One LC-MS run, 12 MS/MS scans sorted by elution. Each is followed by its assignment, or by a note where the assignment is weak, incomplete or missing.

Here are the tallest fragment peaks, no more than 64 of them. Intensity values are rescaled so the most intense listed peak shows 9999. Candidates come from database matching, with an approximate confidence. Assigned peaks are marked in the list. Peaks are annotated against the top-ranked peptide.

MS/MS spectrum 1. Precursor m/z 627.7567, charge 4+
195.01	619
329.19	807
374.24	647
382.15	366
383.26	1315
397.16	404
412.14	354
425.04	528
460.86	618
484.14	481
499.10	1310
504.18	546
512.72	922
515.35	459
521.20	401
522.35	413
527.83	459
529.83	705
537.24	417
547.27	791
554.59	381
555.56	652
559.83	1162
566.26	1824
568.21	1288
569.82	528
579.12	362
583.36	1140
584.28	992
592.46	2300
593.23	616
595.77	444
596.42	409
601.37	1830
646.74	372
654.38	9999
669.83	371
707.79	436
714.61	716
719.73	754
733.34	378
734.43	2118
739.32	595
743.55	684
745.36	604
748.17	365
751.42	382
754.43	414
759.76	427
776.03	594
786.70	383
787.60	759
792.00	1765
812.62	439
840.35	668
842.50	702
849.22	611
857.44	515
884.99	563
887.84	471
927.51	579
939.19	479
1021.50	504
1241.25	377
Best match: unassigned

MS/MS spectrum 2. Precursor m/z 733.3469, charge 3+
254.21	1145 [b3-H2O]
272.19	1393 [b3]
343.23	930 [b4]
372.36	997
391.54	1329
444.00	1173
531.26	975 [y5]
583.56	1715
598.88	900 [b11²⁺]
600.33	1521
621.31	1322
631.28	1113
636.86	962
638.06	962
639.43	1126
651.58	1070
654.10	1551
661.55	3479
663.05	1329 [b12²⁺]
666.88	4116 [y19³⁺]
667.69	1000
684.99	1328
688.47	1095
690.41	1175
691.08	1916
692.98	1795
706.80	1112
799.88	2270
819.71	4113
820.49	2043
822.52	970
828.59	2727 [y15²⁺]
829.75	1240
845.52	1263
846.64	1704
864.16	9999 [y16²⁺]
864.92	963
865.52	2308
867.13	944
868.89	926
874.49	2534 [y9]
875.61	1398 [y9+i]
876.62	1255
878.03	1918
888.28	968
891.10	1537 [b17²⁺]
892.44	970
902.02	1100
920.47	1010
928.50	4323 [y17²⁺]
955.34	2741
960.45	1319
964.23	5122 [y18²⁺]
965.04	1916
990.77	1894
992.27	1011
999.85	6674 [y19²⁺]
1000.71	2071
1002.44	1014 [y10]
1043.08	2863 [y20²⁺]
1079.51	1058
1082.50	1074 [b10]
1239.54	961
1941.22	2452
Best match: LSAAEAQNHC(+57.02)NQN(+0.98)GGNLATVK
Match confidence: 80%
Lower-ranked matches: LSAAEAQNHC(+57.02)NQNGGN(+0.98)LATVK [15%]
The site of the modification is ambiguous.
Protein match: Complement component C1q receptor (CD93, Q9NPY3)

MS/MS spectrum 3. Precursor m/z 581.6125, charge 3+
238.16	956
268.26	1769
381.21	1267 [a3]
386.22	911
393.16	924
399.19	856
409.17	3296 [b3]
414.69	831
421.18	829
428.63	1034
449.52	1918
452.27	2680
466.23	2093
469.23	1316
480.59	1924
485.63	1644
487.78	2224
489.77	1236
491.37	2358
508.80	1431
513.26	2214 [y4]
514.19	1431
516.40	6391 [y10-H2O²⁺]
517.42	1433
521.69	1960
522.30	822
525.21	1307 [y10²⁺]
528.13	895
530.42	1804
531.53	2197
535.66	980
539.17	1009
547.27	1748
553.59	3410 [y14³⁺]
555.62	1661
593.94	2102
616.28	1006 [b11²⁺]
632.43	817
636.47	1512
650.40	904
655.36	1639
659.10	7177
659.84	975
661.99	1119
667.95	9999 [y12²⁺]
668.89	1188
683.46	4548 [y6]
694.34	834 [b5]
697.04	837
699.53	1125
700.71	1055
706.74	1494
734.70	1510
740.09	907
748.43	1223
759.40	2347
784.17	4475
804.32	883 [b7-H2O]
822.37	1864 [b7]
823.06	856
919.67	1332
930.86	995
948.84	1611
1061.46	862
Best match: (+27.99)-GWHWVGAHTLGHNSR
Match confidence: 30%
Lower-ranked matches: none of these [70%]

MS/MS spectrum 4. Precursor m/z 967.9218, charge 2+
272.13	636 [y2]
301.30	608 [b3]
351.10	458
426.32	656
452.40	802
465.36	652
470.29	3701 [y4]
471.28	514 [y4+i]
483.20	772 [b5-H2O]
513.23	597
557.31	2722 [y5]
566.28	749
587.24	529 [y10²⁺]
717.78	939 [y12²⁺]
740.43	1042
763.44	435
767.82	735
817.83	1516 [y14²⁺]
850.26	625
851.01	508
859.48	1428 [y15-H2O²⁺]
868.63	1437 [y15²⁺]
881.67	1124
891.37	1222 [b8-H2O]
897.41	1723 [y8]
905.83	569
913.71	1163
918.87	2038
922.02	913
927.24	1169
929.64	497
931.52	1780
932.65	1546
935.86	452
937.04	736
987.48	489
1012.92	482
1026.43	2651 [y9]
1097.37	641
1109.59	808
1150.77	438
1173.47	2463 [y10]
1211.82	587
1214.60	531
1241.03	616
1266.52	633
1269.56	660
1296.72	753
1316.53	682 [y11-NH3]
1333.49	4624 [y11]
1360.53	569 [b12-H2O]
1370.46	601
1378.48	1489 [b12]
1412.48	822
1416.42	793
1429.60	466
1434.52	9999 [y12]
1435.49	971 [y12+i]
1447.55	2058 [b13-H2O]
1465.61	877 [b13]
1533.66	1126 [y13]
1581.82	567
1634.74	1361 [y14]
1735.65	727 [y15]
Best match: AQTTVTC(+57.02)M(+15.99)EN(-17.03)GWSPTPR
Match confidence: 70%
Lower-ranked matches: none of these [30%]

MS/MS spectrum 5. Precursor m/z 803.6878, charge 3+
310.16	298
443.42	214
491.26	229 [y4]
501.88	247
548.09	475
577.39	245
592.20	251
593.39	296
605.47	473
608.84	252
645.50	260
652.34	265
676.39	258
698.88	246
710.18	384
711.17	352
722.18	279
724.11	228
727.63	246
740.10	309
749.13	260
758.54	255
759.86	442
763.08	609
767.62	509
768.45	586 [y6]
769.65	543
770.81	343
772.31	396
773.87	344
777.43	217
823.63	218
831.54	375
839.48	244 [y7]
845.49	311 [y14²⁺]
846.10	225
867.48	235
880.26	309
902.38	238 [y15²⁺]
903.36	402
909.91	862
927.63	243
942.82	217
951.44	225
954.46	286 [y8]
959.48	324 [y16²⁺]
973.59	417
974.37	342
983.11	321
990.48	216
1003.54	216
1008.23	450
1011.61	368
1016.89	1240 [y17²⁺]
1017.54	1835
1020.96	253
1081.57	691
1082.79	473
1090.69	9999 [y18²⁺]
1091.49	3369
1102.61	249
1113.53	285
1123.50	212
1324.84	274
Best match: TQFN(+0.98)NNEYSQDLDAYNTKDK
Match confidence: 65%
Lower-ranked matches: TQFNN(+0.98)NEYSQDLDAYNTKDK [20%]; TQFNNN(+0.98)EYSQDLDAYNTKDK [10%]
The site of the modification is ambiguous.
Protein match: Apolipoprotein B-100 (APOB, P04114)

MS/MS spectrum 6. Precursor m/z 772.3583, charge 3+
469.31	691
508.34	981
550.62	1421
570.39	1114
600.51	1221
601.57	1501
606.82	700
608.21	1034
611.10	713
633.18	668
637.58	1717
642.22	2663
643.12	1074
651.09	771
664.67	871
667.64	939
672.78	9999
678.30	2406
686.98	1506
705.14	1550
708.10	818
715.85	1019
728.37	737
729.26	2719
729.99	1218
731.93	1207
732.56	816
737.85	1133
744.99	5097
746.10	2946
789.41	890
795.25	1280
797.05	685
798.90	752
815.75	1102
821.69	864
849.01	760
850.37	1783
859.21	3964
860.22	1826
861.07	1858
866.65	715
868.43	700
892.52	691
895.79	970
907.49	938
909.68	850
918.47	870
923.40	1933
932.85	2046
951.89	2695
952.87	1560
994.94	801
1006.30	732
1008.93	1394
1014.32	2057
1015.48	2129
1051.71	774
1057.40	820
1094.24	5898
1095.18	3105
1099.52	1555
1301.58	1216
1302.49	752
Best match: no reliable match

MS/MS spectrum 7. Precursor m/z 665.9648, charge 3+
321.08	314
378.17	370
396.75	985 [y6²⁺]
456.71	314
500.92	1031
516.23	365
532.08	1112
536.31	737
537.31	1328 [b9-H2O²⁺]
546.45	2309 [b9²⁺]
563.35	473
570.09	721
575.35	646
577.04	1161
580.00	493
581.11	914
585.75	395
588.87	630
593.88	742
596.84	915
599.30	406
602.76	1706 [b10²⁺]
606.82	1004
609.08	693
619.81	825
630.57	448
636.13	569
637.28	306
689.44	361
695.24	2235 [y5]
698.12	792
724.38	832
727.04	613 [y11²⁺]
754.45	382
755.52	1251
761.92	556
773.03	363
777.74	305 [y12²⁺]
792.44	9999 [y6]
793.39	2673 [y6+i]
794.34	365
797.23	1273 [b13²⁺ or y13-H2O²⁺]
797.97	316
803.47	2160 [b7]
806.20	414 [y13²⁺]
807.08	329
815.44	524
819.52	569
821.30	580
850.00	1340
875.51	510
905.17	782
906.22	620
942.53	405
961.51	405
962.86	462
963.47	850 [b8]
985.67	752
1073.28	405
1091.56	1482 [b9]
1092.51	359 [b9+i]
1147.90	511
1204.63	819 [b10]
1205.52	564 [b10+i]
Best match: C(+39.99)IEGTC(+57.02)VC(+57.02)KLPYQC(+57.02)PK
Match confidence: 70%
Lower-ranked matches: none of these [30%]

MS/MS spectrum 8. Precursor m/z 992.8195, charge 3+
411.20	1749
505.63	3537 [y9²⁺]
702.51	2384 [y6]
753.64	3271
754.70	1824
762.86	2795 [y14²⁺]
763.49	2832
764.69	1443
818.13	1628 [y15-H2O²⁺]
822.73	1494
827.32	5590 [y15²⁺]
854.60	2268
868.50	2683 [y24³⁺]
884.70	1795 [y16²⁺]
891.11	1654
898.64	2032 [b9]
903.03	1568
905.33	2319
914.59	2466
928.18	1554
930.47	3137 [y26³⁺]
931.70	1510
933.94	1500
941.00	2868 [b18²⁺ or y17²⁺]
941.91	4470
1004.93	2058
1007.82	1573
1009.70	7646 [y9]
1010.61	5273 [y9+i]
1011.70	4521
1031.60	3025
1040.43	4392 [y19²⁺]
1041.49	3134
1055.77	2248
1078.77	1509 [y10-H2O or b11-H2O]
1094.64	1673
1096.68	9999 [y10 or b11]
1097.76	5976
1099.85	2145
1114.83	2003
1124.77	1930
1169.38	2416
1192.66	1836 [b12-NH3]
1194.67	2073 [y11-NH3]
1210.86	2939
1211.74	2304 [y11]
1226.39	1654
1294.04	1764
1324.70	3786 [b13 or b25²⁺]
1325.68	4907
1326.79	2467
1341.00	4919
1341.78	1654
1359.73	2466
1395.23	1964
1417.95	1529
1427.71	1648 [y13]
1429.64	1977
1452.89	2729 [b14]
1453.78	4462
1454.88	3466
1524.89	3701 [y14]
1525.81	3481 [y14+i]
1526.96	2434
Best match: GMADQD(-18.01)GLKPTIDKPSEDSPPLEMLGPR
Match confidence: 15%
Lower-ranked matches: GMAD(-18.01)QDGLKPTIDKPSEDSPPLEMLGPR [15%]; none of these [70%]
The site of the modification is ambiguous.

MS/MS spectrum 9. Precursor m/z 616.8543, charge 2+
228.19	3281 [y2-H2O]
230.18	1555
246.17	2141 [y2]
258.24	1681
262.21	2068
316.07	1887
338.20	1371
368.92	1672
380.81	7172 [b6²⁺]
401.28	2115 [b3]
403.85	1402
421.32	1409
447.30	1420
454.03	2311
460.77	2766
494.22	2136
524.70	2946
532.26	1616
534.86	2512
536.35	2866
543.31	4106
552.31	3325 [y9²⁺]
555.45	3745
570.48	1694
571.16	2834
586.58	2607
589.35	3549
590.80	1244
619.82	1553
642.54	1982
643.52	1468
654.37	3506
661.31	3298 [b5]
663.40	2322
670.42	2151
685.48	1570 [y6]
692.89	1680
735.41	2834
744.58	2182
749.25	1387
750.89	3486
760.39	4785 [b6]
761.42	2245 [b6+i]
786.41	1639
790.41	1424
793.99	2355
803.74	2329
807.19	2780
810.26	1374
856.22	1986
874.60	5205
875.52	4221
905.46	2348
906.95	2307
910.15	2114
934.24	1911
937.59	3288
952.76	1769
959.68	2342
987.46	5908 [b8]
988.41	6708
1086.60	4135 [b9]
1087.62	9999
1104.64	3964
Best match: (+27.99)-TDRFLVNLVK
Match confidence: 60%
Lower-ranked matches: T(+27.99)DRFLVNLVK [25%]; none of these [15%]
The site of the modification is ambiguous.
Protein match: Afamin (AFM, P43652)

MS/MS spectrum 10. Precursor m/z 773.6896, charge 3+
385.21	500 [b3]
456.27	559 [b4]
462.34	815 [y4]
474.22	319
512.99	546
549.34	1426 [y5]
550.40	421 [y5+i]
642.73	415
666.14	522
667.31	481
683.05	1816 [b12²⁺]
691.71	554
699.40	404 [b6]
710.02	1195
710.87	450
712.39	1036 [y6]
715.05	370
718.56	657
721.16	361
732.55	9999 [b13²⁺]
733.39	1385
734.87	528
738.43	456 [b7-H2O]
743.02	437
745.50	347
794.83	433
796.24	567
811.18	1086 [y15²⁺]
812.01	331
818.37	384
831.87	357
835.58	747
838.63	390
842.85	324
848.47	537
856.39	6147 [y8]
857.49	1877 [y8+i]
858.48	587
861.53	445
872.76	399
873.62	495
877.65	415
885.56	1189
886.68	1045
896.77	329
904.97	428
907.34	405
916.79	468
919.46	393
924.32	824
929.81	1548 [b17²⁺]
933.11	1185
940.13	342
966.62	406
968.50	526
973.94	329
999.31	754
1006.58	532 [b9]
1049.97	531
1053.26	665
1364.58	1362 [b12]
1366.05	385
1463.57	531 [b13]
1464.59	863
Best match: C(+57.02)Q(-17.03)IAGWGHLDENVSGYSSSLR
Match confidence: 70%
Lower-ranked matches: none of these [30%]

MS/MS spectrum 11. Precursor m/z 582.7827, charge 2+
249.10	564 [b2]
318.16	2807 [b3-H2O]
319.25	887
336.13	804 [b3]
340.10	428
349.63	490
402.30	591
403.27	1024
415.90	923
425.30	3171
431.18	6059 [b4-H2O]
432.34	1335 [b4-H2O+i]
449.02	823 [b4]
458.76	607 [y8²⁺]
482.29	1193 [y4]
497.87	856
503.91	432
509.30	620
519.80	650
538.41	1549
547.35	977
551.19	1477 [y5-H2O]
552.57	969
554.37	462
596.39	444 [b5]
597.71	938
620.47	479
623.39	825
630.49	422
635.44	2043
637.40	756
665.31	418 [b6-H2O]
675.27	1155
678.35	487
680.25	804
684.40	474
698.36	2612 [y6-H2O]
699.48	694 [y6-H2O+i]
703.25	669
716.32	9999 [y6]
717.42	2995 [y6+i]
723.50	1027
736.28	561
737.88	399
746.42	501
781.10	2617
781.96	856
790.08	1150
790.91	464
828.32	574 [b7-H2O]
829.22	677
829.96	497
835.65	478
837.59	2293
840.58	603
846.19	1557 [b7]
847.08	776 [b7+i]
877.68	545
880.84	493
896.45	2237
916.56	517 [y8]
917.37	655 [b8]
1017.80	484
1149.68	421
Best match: (+27.99)-GYSIFSYATK
Match confidence: 85%
Lower-ranked matches: none of these [15%]
Modifications: formylation on the N-terminus; Theoretical neutral mass: 1163.5499 Da; Share of listed intensity explained: 48%; Protein match: C-reactive protein (CRP, P02741)

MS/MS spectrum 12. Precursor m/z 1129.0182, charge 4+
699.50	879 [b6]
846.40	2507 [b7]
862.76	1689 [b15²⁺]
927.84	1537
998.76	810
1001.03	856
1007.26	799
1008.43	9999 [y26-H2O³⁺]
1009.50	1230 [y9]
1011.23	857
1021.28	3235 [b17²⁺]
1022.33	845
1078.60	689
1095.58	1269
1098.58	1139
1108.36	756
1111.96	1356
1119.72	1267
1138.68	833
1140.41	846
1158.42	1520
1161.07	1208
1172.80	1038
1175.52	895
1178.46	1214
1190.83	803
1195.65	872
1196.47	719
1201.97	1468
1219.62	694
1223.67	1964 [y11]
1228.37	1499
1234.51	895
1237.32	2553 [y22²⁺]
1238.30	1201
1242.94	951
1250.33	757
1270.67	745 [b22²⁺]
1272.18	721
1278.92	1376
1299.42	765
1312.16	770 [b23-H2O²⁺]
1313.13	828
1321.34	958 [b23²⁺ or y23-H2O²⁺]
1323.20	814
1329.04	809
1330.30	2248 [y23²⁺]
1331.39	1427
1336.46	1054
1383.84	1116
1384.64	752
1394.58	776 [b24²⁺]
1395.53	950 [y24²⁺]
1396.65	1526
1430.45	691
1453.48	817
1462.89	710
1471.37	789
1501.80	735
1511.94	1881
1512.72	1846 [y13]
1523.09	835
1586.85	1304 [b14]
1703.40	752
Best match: (+27.99)-RDTANLFPQTSLTLHMWPDTEGTFNVEC(+57.02)LTTDHYTGGMK
Match confidence: 30%
Lower-ranked matches: none of these [70%]

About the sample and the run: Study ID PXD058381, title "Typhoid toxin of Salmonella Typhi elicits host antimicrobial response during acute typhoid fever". Sample from Homo sapiens. Conditions of this sample: material: blood plasma, immunodepleted of 14 abundant proteins. The digest was prepared with trypsin. MS2 spectra: CID, acquired on LTQ Orbitrap Elite. Low-resolution MS/MS; allow 0.5 m/z on fragment masses.